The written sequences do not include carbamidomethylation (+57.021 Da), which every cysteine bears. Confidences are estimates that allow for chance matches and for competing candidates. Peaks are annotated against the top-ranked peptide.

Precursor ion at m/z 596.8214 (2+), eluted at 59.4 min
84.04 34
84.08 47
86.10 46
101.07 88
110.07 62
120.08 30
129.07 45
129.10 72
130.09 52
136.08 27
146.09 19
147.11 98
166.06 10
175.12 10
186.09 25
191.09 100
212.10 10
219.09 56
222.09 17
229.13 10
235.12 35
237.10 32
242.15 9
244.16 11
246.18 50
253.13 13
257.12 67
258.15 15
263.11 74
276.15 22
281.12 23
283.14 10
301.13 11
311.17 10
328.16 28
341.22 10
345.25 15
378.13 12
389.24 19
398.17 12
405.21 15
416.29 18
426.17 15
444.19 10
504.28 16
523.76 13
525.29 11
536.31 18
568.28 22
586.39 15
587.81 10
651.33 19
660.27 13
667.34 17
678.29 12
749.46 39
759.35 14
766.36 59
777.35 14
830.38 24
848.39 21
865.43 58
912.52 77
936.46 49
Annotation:
147.11 → y1
246.18 → y2
345.25 → y3
416.29 → y4
586.39 → y6
749.46 → y7
912.52 → y8
525.29 → y9^2
281.12 → b2
444.19 → b3
678.29 → b5
777.35 → b6
848.39 → b7
129.10 → y1-18
130.09 → y1-17
263.11 → b2-18
426.17 → b3-18
660.27 → b5-18
759.35 → b6-18
830.38 → b7-18
253.13 → a2
587.81 → prec-18^2
242.15 → internal AVA
341.22 → internal AVAV
398.17 → internal YYA
405.21 → internal YAVA
84.08 → immonium K-17
110.07 → immonium H
136.08 → immonium Y
Match: (+42.01)-THYYAVAVVK (90%)
Modified residues: acetylation on the N-terminus; Formula: C57H85N13O15; Calculated monoisotopic mass: 1191.6288 Da; Explained intensity: 46%; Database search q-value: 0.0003

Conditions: The sample under study is from Homo sapiens. Conditions of this sample: material: wound fluid; clinical group: fingertip amputation wound; treatment: silicone finger cap. Digestion protease: trypsin. The spectra were recorded on Q Exactive HF.